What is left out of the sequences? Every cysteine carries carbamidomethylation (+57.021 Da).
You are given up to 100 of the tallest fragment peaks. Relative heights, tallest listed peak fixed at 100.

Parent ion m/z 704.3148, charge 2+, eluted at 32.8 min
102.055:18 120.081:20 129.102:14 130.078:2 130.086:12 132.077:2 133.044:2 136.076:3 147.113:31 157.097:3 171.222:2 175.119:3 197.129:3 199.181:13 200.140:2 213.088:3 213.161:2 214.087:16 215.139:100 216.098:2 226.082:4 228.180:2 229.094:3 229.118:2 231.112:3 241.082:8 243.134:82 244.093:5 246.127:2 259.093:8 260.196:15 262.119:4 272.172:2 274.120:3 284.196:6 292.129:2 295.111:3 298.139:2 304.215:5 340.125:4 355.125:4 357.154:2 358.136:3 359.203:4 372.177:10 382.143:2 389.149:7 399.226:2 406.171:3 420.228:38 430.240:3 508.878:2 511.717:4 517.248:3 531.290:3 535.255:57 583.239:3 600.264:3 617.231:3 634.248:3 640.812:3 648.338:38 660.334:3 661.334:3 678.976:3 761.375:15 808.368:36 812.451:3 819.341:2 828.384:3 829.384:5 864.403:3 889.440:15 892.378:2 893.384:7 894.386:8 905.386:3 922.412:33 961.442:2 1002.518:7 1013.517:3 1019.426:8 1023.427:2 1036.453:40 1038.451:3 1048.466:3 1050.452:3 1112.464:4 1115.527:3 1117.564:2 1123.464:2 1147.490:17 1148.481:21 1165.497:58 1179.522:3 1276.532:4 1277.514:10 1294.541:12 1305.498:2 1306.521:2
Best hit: LEENNCLDCLK
ID confidence: 99%
Not ruled out: none close
Chemical formula: C56H94N16O22S2 | Theoretical neutral mass: 1406.6170 Da | Intensity explained: 74% | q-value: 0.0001 | Neutral mass: 1406.615 Da
Matched peaks:
a2 215.139
b2 243.134
y9 1165.497
y4 535.255
y8 1036.453
y3 420.228
y5 648.338
y6 808.368
y7 922.412
y1 147.113
y9-17 1148.481
imm(E) 102.055
y9-18 1147.490
y2 260.196
y1-18 129.102
y10 1294.541
y1-17 130.086
b3 372.177
y10-17 1277.514
internal EE-18 241.082
internal EE 259.093
y8-17 1019.426
internal CLD 389.149
internal EN 244.093
internal ENN-18 340.125
y10-18 1276.532
internal EN-18 226.082
b5 600.264
y4-18 517.248
y7-17 905.386
b5-17 583.239
internal NN 229.094
internal CL 274.120
internal ENN 358.136
internal CL-28 246.127
internal LD 229.118
imm(C(cam)) 133.044
internal EN-28 216.098
Another precursor seems to contribute: GSFNLQTETASPR, charge 2, m/z 704.35; its peaks: y1 175.119, y2 272.172, b3 292.129, y3 359.203, b4 406.171, y4 430.240, y5 531.290, y6 660.334, y7 761.375, y8 889.440, y9 1002.518

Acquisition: The sample was prepared from Synechocystis sp. PCC 6803 substr. GT-I. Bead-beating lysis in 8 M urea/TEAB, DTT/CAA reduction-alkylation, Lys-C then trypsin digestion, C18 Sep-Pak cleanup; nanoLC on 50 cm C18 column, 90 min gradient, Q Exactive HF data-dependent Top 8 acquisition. Digestion: trypsin. The mass spectrometer used was Q Exactive HF, with HCD as the fragmentation method.